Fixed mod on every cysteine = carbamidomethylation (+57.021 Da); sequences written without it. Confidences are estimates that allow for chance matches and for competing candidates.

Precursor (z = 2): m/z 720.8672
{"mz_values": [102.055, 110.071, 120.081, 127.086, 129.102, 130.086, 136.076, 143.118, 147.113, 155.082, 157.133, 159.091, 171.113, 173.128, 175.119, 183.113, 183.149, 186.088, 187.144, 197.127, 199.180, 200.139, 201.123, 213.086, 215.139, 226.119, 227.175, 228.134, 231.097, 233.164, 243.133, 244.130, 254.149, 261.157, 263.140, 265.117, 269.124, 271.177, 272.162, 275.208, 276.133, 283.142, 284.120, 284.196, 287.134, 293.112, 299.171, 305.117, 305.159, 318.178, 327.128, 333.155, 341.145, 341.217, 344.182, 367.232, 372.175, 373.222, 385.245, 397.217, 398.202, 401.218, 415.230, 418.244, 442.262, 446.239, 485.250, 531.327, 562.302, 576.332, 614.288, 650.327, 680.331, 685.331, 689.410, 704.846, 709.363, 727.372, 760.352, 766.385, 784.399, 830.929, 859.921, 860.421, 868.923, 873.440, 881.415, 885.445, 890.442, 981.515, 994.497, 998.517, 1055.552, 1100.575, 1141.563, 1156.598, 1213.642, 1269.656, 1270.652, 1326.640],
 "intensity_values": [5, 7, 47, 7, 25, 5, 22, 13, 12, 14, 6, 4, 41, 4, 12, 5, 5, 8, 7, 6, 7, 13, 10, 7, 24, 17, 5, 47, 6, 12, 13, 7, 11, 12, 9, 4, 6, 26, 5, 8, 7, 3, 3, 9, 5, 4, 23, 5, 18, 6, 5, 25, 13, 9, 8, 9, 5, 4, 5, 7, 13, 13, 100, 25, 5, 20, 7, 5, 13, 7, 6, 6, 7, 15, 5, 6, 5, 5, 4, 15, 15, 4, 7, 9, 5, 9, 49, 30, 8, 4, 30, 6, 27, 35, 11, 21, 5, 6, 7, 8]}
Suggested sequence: GPADPLYEYFIR
Confidence: 90%
Theoretical neutral mass: 1439.7085 Da
Intensity explained: 19%
Protein match: Glucose-methanol-choline oxidoreductase N-terminal domain-containing protein (PSYICH_LOCUS8905, A0A9P0CX51)
Position in protein: 367-378
Stretches of unproven order: G1-P2, P5-L6, E8-I11
Interpreted peaks: [(175.119, "y1+"), (727.372, "y5+"), (890.442, "y6+"), (1100.575, "y8+"), (155.082, "b2+"), (226.119, "b3+"), (341.145, "b4+"), (271.177, "y2-NH3+"), (418.244, "y3-NH3+"), (709.363, "y5-H2O+"), (127.086, "a2+"), (102.055, "imm(E)"), (120.081, "imm(F)"), (136.076, "imm(Y)")]

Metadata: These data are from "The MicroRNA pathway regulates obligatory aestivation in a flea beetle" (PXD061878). Material from Psylliodes chrysocephalus was analysed. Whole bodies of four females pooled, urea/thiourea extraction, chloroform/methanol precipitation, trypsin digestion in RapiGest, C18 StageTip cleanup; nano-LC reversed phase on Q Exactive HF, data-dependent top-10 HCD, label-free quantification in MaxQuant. Conditions of this sample: material: whole body, adult females (pool of 4). Digested with trypsin. Fragmented by HCD.